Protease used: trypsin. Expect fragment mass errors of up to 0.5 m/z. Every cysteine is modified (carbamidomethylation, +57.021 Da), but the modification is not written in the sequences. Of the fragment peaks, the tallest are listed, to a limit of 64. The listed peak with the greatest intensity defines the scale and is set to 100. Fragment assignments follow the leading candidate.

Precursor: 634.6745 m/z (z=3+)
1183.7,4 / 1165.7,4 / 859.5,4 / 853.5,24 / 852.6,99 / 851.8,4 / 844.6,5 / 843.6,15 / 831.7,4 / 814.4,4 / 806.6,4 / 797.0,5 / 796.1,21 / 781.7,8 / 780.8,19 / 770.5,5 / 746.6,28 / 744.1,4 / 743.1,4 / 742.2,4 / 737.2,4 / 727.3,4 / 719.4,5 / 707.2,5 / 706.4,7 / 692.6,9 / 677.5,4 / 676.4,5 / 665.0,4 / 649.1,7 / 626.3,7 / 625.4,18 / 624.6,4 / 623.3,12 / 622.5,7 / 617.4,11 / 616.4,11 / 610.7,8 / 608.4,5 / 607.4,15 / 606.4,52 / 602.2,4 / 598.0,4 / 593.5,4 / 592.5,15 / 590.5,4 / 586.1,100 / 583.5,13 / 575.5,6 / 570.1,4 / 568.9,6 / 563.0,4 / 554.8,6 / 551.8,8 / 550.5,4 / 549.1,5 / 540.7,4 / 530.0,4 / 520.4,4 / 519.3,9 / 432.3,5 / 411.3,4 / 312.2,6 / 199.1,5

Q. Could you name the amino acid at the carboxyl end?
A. R, arginine.

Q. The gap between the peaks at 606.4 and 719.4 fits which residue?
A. The gap equals 113.0 and corresponds to leucine or isoleucine (L/I), which has a residue mass of 113.1.

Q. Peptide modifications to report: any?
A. No modifications to list.

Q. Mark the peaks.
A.
m/z 432.3: y4
m/z 519.3: y5
m/z 606.4: y6
m/z 719.4: y7
m/z 665.0: y13(2+)
m/z 746.6: y14(2+)
m/z 796.1: y15(2+)
m/z 852.6: y16(2+)
m/z 199.1: b2
m/z 312.2: b3
m/z 411.3: b4
m/z 1183.7: b11
m/z 592.5: b11(2+)
m/z 649.1: b12(2+)
m/z 692.6: b13(2+)
m/z 843.6: y16-H2O(2+)
m/z 583.5: b11-H2O(2+)

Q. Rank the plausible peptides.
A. VVLVYDHVGNSISSSAVR
Confidence: 99%

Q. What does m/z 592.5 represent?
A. The peak at m/z 592.5 belongs to b11(2+), i.e. the first 11 residues (VVLVYDHVGNS), charge 2+.